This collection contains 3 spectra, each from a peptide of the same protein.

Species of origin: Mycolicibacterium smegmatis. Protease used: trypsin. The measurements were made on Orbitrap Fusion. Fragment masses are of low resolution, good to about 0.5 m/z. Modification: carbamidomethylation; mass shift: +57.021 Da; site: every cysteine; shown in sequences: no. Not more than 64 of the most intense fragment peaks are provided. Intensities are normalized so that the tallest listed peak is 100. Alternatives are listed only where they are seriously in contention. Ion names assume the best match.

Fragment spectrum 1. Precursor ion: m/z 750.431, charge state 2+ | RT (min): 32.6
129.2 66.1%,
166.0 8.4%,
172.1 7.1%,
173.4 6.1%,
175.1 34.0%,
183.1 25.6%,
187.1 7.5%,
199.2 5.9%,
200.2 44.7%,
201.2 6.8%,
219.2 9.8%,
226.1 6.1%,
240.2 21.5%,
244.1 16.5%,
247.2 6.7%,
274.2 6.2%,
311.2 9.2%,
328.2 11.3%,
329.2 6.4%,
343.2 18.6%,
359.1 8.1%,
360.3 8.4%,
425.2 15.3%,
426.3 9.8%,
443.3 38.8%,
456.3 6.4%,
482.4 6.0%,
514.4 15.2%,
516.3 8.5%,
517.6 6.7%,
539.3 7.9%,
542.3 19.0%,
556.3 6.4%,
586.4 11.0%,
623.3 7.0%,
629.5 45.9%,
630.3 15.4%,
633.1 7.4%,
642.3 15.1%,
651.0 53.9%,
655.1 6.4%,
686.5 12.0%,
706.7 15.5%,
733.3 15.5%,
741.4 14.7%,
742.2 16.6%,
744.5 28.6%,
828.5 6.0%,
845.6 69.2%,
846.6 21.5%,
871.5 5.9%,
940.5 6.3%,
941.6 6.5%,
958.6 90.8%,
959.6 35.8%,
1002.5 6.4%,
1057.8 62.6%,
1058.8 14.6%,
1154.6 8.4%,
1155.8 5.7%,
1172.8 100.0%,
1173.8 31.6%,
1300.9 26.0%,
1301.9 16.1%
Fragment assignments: 172.1 [a(2)], 175.1 [y(1)], 183.1 [b(2)-NH3], 200.2 [b(2)], 274.2 [y(2)], 311.2 [b(3)-NH3], 328.2 [b(3)], 425.2 [b(4)-H2O], 443.3 [b(4)], 514.4 [a(5)], 516.3 [y(4)], 542.3 [b(5)], 629.5 [y(5)], 651.0 [y(11) 2+], 741.4 [parent-H2O 2+], 744.5 [y(6)], 828.5 [y(7)-NH3], 845.6 [y(7)], 846.6 [y(7) isotope], 871.5 [b(8)], 940.5 [y(8)-H2O], 941.6 [y(8)-NH3], 958.6 [y(8)], 959.6 [y(8) isotope], 1057.8 [y(9)], 1058.8 [y(9) isotope], 1154.6 [y(10)-H2O], 1172.8 [y(10)], 1173.8 [y(10) isotope], 1300.9 [y(11)], 1301.9 [y(11) isotope]
Rank 1: AQKDVLTDLNKVR - confident

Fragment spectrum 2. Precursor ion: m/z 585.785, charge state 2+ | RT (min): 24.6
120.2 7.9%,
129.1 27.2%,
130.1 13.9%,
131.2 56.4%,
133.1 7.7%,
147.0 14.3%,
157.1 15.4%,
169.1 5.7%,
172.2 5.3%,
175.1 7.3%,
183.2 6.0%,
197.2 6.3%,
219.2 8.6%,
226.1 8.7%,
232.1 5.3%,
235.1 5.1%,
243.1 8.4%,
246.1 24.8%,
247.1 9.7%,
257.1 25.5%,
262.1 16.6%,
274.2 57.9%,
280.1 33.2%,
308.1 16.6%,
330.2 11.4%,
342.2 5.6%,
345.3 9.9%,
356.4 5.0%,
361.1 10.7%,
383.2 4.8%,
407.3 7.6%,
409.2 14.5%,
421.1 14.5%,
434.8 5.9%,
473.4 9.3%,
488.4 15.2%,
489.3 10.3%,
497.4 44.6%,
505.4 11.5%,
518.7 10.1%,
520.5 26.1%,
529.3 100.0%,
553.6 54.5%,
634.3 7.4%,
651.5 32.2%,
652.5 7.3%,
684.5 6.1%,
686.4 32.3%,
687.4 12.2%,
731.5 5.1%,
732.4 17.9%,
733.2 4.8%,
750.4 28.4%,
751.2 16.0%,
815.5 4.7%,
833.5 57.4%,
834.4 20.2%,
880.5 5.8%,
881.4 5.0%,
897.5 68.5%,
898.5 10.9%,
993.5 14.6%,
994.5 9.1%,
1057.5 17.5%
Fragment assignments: 120.2 [Imm-F], 129.1 [y(1)-H2O], 147.0 [y(1)], 246.1 [a(2)], 257.1 [b(2)-NH3], 262.1 [y(2)], 274.2 [b(2)], 409.2 [y(3)], 421.1 [b(3)], 529.3 [y(8) 2+], 651.5 [y(5)], 652.5 [y(5) isotope], 732.4 [y(6)-H2O], 750.4 [y(6)], 751.2 [y(6) isotope], 880.5 [y(7)-NH3], 897.5 [y(7)], 898.5 [y(7) isotope], 1057.5 [y(8)]
Rank 1: ICFVNKM(+15.99)DK - confident

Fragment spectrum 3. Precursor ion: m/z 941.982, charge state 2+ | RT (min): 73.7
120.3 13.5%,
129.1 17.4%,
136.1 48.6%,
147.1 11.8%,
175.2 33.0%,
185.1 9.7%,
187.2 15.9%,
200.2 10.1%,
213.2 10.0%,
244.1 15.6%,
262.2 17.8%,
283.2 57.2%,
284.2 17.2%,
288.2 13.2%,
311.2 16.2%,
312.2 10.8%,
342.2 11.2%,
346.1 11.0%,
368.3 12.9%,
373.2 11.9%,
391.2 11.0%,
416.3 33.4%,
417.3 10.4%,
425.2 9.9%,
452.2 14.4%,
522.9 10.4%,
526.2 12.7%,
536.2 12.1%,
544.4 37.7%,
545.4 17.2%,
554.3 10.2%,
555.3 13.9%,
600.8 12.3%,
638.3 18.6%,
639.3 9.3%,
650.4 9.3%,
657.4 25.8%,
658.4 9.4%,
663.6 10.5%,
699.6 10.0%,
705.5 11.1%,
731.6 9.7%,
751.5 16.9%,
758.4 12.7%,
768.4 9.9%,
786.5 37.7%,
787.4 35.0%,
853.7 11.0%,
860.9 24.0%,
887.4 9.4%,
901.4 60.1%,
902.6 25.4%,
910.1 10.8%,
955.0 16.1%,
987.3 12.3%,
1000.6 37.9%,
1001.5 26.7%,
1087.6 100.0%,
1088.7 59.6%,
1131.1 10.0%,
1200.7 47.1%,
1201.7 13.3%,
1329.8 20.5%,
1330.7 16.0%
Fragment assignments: 120.3 [Imm-F], 175.2 [y(1)], 283.2 [a(2)], 288.2 [y(2)], 311.2 [b(2)], 342.2 [y(3)-NH3], 368.3 [b(3)], 416.3 [y(4)], 417.3 [y(4) isotope], 425.2 [b(4)], 526.2 [a(5)], 536.2 [b(5)-H2O], 544.4 [y(5)], 545.4 [y(5) isotope], 554.3 [b(5)], 600.8 [y(11) 2+], 657.4 [y(6)], 658.4 [y(6) isotope], 758.4 [y(14) 2+], 768.4 [a(7)], 786.5 [y(7)], 901.4 [y(8)], 902.6 [y(8) isotope], 1000.6 [y(9)], 1001.5 [y(9) isotope], 1087.6 [y(10)], 1088.7 [y(10) isotope], 1200.7 [y(11)], 1201.7 [y(11) isotope], 1329.8 [y(12)], 1330.7 [y(12) isotope]
Rank 1: YFGGEELSVDEIKGAIR - confident

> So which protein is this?
Elongation factor G (fusA, A4ZHU4).

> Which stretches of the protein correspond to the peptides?
AQKDVLTDLNKVR (2-14), ICFVNKMDK (134-142), YFGGEELSVDEIKGAIR (234-250).

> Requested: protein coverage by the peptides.
Covered: 39 of 701 residues = 6%.